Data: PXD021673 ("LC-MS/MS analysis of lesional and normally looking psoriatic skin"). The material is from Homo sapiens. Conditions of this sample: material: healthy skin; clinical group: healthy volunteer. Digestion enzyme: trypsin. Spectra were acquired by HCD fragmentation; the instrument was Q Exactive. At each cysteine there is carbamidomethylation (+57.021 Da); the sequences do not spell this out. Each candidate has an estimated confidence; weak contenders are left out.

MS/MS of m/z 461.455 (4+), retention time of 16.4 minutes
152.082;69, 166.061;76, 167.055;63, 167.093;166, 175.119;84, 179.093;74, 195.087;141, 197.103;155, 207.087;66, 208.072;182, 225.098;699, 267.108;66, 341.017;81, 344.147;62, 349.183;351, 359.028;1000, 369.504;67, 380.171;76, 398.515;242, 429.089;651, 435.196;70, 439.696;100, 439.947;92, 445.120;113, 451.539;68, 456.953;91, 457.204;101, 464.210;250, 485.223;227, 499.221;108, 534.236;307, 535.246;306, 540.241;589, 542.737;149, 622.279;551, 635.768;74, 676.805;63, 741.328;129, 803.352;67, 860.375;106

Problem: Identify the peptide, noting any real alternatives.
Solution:
1. SHHEDRAGHGHSADSSR | 0.99

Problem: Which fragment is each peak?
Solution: 225.098: b2+, 540.241: y15+++, 622.279: y6+, 349.183: y3+, 535.246: y5+, 464.210: y4+, 167.093: int. GH-CO, 197.103: a2+, 542.737: b10++, 195.087: int. GH, 741.328: y14++, 457.204: prec-H2O++++ isotope, 439.696: y16++++, 439.947: y16++++ isotope, 456.953: prec-H2O++++, 175.119: y1+, 380.171: y7++, 451.539: y13+++, 207.087: b2-H2O+, 267.108: int. HE, 676.805: y13++, 344.147: b3-H2O+